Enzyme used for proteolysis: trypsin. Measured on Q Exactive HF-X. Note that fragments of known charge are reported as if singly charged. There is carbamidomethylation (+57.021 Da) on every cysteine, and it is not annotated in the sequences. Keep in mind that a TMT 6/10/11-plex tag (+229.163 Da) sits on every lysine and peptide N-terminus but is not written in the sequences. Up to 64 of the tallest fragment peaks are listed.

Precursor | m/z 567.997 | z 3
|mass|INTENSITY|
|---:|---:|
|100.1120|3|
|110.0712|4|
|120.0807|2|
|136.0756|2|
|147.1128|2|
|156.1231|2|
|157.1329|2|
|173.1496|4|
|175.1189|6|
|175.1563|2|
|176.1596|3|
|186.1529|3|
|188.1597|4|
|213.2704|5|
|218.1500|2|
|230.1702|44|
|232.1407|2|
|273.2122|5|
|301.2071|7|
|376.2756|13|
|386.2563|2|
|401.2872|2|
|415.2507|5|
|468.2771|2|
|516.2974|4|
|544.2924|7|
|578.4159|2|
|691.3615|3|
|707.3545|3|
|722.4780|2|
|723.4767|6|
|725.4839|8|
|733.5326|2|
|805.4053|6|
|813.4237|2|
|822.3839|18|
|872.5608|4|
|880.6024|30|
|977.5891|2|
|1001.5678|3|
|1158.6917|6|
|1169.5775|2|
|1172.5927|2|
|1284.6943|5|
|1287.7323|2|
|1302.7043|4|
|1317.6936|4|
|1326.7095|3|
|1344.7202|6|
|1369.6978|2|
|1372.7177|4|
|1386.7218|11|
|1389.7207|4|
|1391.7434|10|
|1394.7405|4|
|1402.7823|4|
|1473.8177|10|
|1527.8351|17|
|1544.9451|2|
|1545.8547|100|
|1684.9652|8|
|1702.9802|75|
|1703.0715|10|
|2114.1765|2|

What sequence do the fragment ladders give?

The precursor sits at m/z 567.997 with charge 3+, so the neutral mass is 1700.969 Da.

y fragments, read from the C-terminus, starting with one water and one proton (19.018):
y1 376.2756: +357.2578 = K(+229.16)
y2 733.5326: +357.2570 = K(+229.16)
y3 880.6024: +147.0698 = F
y5 1158.6917: +278.0893 = possibly D + Y, or F + M, or M + M(+15.99)
y6 1287.7323: +129.0406 = E
Subtract the last y ion from the whole peptide (MH+): 414.24 = possibly A + N, or G + Q, after taking off the terminal +229.16

From a start of one proton (1.007), the b ions read from the N-terminal end:
b1 301.2071: +300.1998 = A with the terminal +229.16
b2 415.2507: +114.0436 = N
b3 544.2924: +129.0417 = E
b4 707.3545: +163.0621 = Y
b5 822.3839: +115.0294 = D
b7 1326.7095: +504.3256 = possibly F + K(+229.16)
How far from the last b ion to MH+ minus water? 357.26 = K(+229.16)

Assigned peptide ANEYDFKK, theoretical mass 1700.971 Da.

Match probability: 99%
Annotation:
- intact tag, 230.1702
- y3, 880.6024
- b5, 822.3839
- y1, 376.2756
- b1, 301.2071
- b3, 544.2924
- y5, 1158.6917
- a1, 273.2122
- b2, 415.2507
- a3, 516.2974
- b7, 1326.7095
- b4, 707.3545
- imm Y, 136.0756
- imm F, 120.0807
- y2, 733.5326
- y6, 1287.7323